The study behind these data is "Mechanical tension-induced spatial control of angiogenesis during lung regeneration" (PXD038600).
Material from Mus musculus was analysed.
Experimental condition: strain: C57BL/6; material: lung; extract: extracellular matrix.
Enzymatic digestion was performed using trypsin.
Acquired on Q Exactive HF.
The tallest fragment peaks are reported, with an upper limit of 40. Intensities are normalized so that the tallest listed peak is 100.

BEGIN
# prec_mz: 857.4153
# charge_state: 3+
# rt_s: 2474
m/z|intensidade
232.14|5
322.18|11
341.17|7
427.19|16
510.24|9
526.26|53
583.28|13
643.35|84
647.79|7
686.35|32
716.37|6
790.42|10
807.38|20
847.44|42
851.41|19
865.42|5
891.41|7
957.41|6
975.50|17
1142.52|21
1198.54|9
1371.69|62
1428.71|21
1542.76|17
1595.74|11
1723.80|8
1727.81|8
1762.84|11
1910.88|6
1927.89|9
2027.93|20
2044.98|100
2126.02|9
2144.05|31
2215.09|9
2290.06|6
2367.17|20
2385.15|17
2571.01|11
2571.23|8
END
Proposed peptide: GQP(ox)GAVGPQGYNGP(ox)P(ox)GLQGFP(ox)GLQGR
Estimated probability: 70%
Identified fragments:
y2 232.14
y6^2 322.18
b5 427.19
b6 526.26
b7 583.28
y6 643.35
y13^2 686.35
y7 790.42
y8 847.44
prec-H2O^3 851.41
b10 865.42
y9 975.50
b12 1142.52
y13 1371.69
y14 1428.71
y15 1542.76
b17 1595.74
b18 1723.80
y17 1762.84
b20-NH3 1910.88
b20 1927.89
y20-NH3 2027.93
y20 2044.98
y21 2144.05
y22 2215.09
y24 2385.15